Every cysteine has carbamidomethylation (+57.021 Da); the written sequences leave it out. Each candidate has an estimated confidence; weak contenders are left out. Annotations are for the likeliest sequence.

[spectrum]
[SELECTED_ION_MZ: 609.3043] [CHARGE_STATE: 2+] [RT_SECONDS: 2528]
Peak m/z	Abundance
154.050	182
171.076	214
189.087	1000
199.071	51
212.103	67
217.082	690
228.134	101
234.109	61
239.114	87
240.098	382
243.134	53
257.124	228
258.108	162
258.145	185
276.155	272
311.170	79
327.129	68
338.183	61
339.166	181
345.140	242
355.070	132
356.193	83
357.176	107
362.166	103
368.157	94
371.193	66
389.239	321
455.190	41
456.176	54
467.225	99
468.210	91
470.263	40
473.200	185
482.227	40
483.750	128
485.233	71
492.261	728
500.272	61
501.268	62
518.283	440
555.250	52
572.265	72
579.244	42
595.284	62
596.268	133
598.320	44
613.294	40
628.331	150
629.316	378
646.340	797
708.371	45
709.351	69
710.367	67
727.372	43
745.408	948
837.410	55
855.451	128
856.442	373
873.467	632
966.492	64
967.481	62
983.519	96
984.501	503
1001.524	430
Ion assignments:
m/z 276.16: y2
m/z 389.24: y3
m/z 518.28: y4
m/z 646.34: y5
m/z 745.41: y6
m/z 873.47: y7
m/z 1001.52: y8
m/z 501.27: y8++
m/z 217.08: b2
m/z 345.14: b3
m/z 473.20: b4
m/z 572.27: b5
m/z 258.15: y2-H2O
m/z 500.27: y4-H2O
m/z 628.33: y5-H2O
m/z 629.32: y5-NH3
m/z 855.45: y7-H2O
m/z 856.44: y7-NH3
m/z 983.52: y8-H2O
m/z 984.50: y8-NH3
m/z 492.26: y8-H2O++
m/z 199.07: b2-H2O
m/z 327.13: b3-H2O
m/z 455.19: b4-H2O
m/z 456.18: b4-NH3
m/z 189.09: a2
m/z 228.13: int. QV
m/z 240.10: int. EQ-H2O
m/z 243.13: int. EL
m/z 257.12: int. QQ
m/z 258.11: int. EQ
m/z 339.17: int. VQE-H2O
m/z 356.19: int. QQV
m/z 357.18: int. VQE
m/z 371.19: int. QEL
m/z 470.26: int. VQEL
m/z 485.23: int. EQQV
ID: SEQQVQELEK (confidence 0.99)
Mods: none
Backbone bonds with an ion: 7 of 9
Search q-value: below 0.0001
Protein: Transcription termination/antitermination protein NusG (nusG, O67757)
Location: 2-11
Precursor neutral mass: 1216.594 Da
Residues whose order the peaks leave open: S1-E2, E9-K10

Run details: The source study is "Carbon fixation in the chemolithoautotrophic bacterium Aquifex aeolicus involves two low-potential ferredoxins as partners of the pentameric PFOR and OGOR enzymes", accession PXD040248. The sample was prepared from Aquifex aeolicus. Recorded for this sample: strain: VF5; material: cells; medium: SME mineral medium with thiosulfate under H2/CO2; time: late exponential phase; extract: total protein extract (5% SDS), S-Trap digestion. Digestion was done with trypsin. Instrument: Q Exactive, HCD.